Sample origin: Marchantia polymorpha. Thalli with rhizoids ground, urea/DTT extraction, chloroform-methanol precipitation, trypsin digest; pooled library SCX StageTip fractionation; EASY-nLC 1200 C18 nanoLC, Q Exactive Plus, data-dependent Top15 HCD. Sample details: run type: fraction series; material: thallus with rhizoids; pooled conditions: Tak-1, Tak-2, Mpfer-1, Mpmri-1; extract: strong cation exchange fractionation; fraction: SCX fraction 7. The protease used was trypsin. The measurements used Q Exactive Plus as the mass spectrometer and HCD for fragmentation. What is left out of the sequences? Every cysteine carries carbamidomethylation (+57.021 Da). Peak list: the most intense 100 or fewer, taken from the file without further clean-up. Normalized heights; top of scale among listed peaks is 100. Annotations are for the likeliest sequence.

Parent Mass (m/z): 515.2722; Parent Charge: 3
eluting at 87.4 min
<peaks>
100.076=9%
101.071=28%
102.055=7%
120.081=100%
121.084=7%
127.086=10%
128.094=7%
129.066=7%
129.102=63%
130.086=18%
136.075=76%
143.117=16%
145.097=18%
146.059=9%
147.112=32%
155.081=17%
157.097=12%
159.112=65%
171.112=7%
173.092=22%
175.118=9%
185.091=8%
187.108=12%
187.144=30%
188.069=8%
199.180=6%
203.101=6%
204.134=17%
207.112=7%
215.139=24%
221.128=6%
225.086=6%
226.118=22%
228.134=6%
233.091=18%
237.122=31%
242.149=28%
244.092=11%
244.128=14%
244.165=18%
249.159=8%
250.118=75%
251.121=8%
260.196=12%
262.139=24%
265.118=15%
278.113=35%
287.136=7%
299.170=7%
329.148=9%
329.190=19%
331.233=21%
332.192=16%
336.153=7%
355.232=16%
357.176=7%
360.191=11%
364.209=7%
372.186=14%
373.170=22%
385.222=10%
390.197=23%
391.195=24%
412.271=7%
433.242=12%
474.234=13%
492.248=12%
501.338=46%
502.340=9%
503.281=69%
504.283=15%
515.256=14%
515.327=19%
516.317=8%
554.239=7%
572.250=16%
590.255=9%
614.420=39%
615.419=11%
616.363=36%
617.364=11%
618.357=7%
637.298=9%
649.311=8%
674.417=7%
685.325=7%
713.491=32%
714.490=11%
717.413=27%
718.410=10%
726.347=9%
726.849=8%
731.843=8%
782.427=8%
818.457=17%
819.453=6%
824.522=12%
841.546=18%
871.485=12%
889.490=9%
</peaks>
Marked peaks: y1 +K = 147.11, y2 +D = 262.14, y3 +Q = 390.20, y4 +L = 503.28, y5 +L = 616.36, y6 +T = 717.41, y7 +T = 818.46, y8 +A = 889.49, b2 +NY = 278.11, b3 +I = 391.20, b4 +T = 492.25, b6 +YA = 726.35, y1-H2O = 129.10, y1-NH3 = 130.09, y2-H2O = 244.13, y3-H2O = 372.19, y3-NH3 = 373.17, y8-H2O = 871.49, b4-H2O = 474.23, b5-H2O = 637.30, a2 = 250.12, int(TYA) = 336.15, int(LLQ) = 355.23, int(LQD) = 357.18, imm(Q) = 101.07, imm(Y) = 136.08, a2 isotope = 251.12, y4 isotope = 504.28, y5 isotope = 617.36, y6 isotope = 718.41, y7 isotope = 819.45
Proposed peptide: NYITYATTLLQDK 0.99
Mods: none
Elemental formula: C70H110N16O23
Monoisotopic mass: 1542.7930 Da
Precursor mass error: +1.2 ppm
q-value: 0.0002
Observed mass: 1542.795 Da
Probably co-isolated: ATAMGTGIQVIGIALK, 3+, precursor 515.30. Ions: b2 = 173.09, y2 = 260.20, y3 = 331.23, y5 = 501.34, b7 = 590.26, y6 = 614.42, y7 = 713.49, y8 = 841.55